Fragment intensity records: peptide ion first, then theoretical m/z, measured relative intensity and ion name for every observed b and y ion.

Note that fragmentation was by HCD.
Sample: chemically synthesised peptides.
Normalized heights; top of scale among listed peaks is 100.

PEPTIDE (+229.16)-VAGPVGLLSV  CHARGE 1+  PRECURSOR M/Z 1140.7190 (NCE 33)
823.524/100 [b7]
710.440/84 [b6]
329.239/75 [b1]
400.276/74 [b2]
653.418/74 [b5]
457.297/68 [b3]
936.608/61 [b8]
1023.640/23 [b9]
554.350/13 [b4]
684.429/11 [y7]
741.451/9 [y8]
812.488/5 [y9]
205.118/2 [y2]
318.202/2 [y3]
488.308/2 [y5]

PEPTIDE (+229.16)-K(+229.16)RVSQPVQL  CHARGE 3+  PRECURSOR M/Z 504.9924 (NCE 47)
529.348/100 [b5^2]
465.318/60 [b4^2]
132.102/29 [y1]
577.874/24 [b6^2]
372.268/18 [b2^2]
421.802/6 [b3^2]
627.408/3 [b7^2]
260.160/2 [y2]
294.218/2 [b1^2]
587.428/2 [b1]
929.630/2 [b4]
1057.688/2 [b5]

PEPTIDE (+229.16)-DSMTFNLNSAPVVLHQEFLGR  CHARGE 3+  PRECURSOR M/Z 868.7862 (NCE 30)
925.429/100 [b6]
1294.727/100 [y11]
647.867/71 [y11^2]
664.317/71 [b4]
886.453/67 [y7]
811.386/52 [b5]
749.394/43 [y6]
999.537/38 [y8]
563.270/33 [b3]
1038.513/29 [b7]
443.730/24 [y7^2]
1098.605/24 [y9]
1310.625/24 [b10]
492.293/19 [y4]
175.119/14 [y1]
232.140/14 [y2]
549.806/14 [y9^2]
1152.556/14 [b8]
1239.588/14 [b9]
345.197/10 [b1]
432.229/10 [b2]
500.272/10 [y8^2]
683.385/10 [y12^2]
726.902/10 [y13^2]
1197.674/10 [y10]
1452.796/10 [y13]
1365.764/5 [y12]
1566.839/5 [y14]

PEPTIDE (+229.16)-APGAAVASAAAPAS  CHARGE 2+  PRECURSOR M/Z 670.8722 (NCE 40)
597.356/100 [b5]
274.140/47 [y3]
301.207/24 [b1]
696.424/23 [b6]
526.319/19 [b4]
767.461/10 [b7]
854.493/9 [b8]
996.568/9 [b10]
925.530/8 [b9]
177.087/4 [y2]
345.177/4 [y4]
455.282/3 [b3]
1067.605/3 [b11]
106.050/1 [y1]

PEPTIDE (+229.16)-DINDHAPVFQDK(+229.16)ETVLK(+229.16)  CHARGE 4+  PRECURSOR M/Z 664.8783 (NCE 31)
881.529/100 [y11^2]
412.709/48 [b5^2]
448.227/39 [b6^2]
687.351/25 [b4]
783.469/20 [y9^2]
588.022/15 [y11^3]
895.447/13 [b6]
917.048/10 [y12^2]
824.410/9 [b5]
709.935/8 [y8^2]
489.360/6 [y2]
833.003/6 [y10^2]
645.905/5 [y7^2]
376.276/4 [y1]
546.288/4 [b8^2]
611.701/3 [y12^3]
689.476/3 [y4]
496.754/2 [b7^2]
657.387/2 [y13^3]
741.365/2 [b11^2]
818.518/2 [y5]
345.197/1 [b1]
572.324/1 [b3]

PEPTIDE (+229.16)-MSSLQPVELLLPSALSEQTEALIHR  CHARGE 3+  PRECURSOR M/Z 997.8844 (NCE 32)
776.417/100 [b5]
1551.812/63 [y14]
1101.581/21 [b8]
1183.607/15 [y10]
1327.749/14 [b10]
1214.665/13 [b9]
1440.833/12 [b11]
1296.691/8 [y11]
648.359/7 [b4]
1664.897/7 [y15]
312.178/6 [y2]
967.532/6 [y8]
972.539/6 [b7]
609.383/5 [y5]
839.473/5 [y7]
1096.575/5 [y9]
1454.760/5 [y13]
425.262/4 [y3]
832.952/4 [y15^2]
175.119/3 [y1]
738.426/3 [y6]
1367.728/3 [y12]
535.275/2 [b3]
538.346/2 [y4]
1777.981/1 [y16]

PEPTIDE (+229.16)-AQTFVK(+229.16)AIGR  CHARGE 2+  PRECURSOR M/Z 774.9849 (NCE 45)
301.207/100 [b1]
175.119/89 [y1]
677.382/87 [b4]
429.266/73 [b2]
530.314/72 [b3]
776.450/60 [b5]
416.262/27 [y4]
232.140/25 [y2]
1019.656/25 [y7]
567.358/23 [b6^2]
1120.704/18 [y8]
602.876/16 [b7^2]
773.519/14 [y5]
1248.763/13 [y9]
1133.708/11 [b6]
872.588/8 [y6]
387.263/5 [y5^2]

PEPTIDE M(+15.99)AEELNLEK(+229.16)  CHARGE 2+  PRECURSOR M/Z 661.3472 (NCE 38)
376.276/100 [y1]
505.318/93 [y2]
732.445/83 [y4]
219.080/72 [b2]
618.402/61 [y3]
348.122/56 [b3]
845.529/37 [y5]
477.165/24 [b4]
974.572/23 [y6]
1103.615/10 [y7]
590.249/4 [b5]
1174.652/3 [y8]

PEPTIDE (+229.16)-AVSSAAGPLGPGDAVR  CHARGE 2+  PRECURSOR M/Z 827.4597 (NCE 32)
345.224/100 [y3]
301.207/69 [b1]
400.276/55 [b2]
716.414/47 [b6]
773.435/47 [b7]
1254.644/46 [y14]
175.119/41 [y1]
645.377/40 [b5]
938.505/37 [y10]
983.572/29 [b9]
487.308/28 [b3]
1009.543/27 [y11]
1353.712/27 [y15]
574.340/26 [b4]
1309.695/25 [b13]
1040.594/22 [b10]
881.484/21 [y9]
671.347/20 [y7]
1167.612/19 [y13]
1080.580/17 [y12]
614.326/14 [y6]
1479.800/8 [b15]
274.187/4 [y2]
1380.732/4 [b14]
460.251/3 [y4]
784.431/3 [y8]
870.488/3 [b8]
1194.668/2 [b12]
517.273/1 [y5]

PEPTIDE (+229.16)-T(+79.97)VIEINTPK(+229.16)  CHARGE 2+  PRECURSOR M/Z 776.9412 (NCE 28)
473.328/100 [y2]
411.184/43 [b1]
688.419/41 [y4]
1043.630/35 [y7]
801.503/34 [y5]
930.546/32 [y6]
1142.698/31 [y8]
623.337/26 [b3]
752.379/23 [b4]
376.276/21 [y1]
574.376/20 [y3]
865.463/14 [b5]
510.253/11 [b2]
979.506/8 [b6]
1080.554/5 [b7]

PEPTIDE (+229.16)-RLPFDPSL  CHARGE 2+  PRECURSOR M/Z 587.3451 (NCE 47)
429.755/100 [b5^2]
386.271/31 [b1]
219.134/15 [y2]
858.503/14 [b5]
372.242/13 [b4^2]
316.187/10 [y3]
743.477/6 [b4]
132.102/5 [y1]
499.355/5 [b2]
596.408/3 [b3]

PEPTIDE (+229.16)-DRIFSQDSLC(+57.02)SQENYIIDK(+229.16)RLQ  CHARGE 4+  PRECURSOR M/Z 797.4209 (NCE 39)
546.288/100 [b7^2]
387.263/81 [y4^2]
589.804/45 [b8^2]
345.197/28 [b1]
646.346/23 [b9^2]
773.519/23 [y4]
1091.568/15 [b7]
147.076/14 [y1]
726.361/14 [b10^2]
955.449/12 [b14^2]
251.153/11 [b2^2]
948.496/9 [y13^2]
488.774/8 [b6^2]
501.298/8 [b2]
833.906/8 [b12^2]
868.481/8 [y12^2]
761.451/7 [b4]
898.428/7 [b13^2]
1001.630/7 [y6]
260.160/5 [y2]
769.877/5 [b11^2]
888.546/5 [y5]
1114.715/5 [y7]
1178.600/5 [b8]
381.229/4 [b4^2]
416.262/4 [y3]
424.745/4 [b5^2]
696.414/4 [y9^2]
760.935/4 [y10^2]
848.483/4 [b5]
976.541/4 [b6]
1048.554/4 [y15^2]
557.861/3 [y7^2]
639.393/3 [y8^2]

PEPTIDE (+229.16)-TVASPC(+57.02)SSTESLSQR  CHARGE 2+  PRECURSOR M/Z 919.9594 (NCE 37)
501.323/100 [b3]
331.218/96 [b1]
588.355/95 [b4]
1251.563/85 [y11]
430.286/81 [b2]
1409.633/51 [y13]
590.326/49 [y5]
1338.595/46 [y12]
175.119/45 [y1]
1508.701/31 [y14]
845.439/14 [b6]
994.480/14 [y9]
390.210/13 [y3]
1249.593/13 [b10]
907.448/11 [y8]
932.471/11 [b7]
1019.503/11 [b8]
1154.511/11 [y10]
1336.625/10 [b11]
503.294/9 [y4]
303.178/8 [y2]
820.416/8 [y7]
719.368/7 [y6]
1120.551/6 [b9]
626.285/4 [y11^2]
1449.709/4 [b12]
1536.741/2 [b13]
669.801/1 [y12^2]